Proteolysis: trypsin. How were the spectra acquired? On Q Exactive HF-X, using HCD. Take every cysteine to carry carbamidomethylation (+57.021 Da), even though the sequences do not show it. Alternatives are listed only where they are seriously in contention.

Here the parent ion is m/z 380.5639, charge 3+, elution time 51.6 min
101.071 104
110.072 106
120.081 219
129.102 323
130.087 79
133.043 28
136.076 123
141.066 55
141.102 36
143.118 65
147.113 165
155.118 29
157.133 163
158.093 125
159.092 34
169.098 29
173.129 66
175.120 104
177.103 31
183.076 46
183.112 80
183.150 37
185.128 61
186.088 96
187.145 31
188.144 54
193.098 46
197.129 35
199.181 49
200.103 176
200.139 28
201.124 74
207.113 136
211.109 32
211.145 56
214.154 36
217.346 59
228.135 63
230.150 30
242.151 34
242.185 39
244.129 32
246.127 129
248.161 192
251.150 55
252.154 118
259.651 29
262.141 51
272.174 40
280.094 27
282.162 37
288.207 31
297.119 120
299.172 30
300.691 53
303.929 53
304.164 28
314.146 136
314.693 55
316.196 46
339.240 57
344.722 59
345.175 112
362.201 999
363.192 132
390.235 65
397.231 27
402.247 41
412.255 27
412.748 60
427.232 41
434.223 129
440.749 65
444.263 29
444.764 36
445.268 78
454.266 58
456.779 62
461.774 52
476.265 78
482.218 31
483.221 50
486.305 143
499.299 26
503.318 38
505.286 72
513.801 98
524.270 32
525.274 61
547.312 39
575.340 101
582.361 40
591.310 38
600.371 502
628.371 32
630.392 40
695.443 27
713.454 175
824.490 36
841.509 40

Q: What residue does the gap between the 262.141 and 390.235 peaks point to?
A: It works out to 128.094, which fits lysine (K) (residue mass 128.095).

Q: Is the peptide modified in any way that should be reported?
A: The answer is no.

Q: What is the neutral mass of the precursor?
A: It comes to 1138.670 Da, via (m/z − 1.00728) × 3.

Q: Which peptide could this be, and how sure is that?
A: INAQLPLKDK
Posterior probability: 99%

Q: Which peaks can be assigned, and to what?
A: 600.371 -> y5; 129.102 -> y1-H2O; 713.454 -> y6; 147.113 -> y1; 314.146 -> int. NAQ; 101.071 -> imm Q; 513.801 -> y9^2; 130.087 -> y1-NH3; 505.286 -> y9-NH3^2; 390.235 -> y3; 228.135 -> b2; 456.779 -> y8^2; 412.748 -> y7-NH3^2; 454.266 -> int. PLKD; 339.240 -> int. PLK; 300.691 -> y5^2; 262.141 -> y2; 427.232 -> b4; 582.361 -> y5-H2O; 841.509 -> y7; 503.318 -> y4; 824.490 -> y7-NH3; 211.109 -> b2-NH3; 244.129 -> y2-H2O; 299.172 -> b3; 200.139 -> a2; 695.443 -> y6-H2O; 412.255 -> y7-H2O^2